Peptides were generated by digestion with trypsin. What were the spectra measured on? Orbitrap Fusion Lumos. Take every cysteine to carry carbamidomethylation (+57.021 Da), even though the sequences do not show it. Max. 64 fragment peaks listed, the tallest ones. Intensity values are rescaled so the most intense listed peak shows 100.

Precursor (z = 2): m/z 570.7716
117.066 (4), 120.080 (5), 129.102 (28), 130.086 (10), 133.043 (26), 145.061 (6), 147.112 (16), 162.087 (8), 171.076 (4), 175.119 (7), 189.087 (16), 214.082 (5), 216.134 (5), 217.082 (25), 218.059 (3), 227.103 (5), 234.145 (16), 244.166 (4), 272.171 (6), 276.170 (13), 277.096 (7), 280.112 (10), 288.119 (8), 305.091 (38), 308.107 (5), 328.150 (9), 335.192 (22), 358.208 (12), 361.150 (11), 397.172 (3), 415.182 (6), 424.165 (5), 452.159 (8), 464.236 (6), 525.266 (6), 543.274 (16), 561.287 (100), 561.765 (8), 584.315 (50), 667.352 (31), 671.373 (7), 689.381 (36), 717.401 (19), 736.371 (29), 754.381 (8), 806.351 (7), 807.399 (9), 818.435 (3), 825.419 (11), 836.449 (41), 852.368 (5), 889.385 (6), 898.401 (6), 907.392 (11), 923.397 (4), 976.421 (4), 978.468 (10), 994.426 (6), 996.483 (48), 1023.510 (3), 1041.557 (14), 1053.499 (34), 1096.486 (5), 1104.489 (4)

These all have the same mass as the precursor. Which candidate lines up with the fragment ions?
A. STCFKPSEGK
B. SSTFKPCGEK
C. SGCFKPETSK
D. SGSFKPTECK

Choice C (SGCFKPETSK).

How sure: very strong, 99%
Assigned peaks:
y5	561.287
y8	996.483
y7	836.449
b3	305.091
y6	689.381
y9	1053.499
y1-H2O	129.102
Imm-C(cam)	133.043
y3	335.192
y1	147.112
int(TS)	189.087
y2	234.145
y5-H2O	543.274
int(FK)	276.170
b8	907.392
y1-NH3	130.086
int(CF-CO)	280.112
y8-H2O	978.468
int(PET)	328.150
p-H2O^2	561.765
b4	452.159
a3	277.096
b7	806.351
y6-H2O	671.373
b2	145.061
b8-H2O	889.385
y4	464.236
b9	994.426
int(PETS)	415.182
a4	424.165
int(CF)	308.107
Imm-F	120.080
y2-H2O	216.134
int(PE)	227.103
a2	117.066
b9-H2O	976.421
int(TS-H2O)	171.076
y7-H2O	818.435
int(GC)	218.059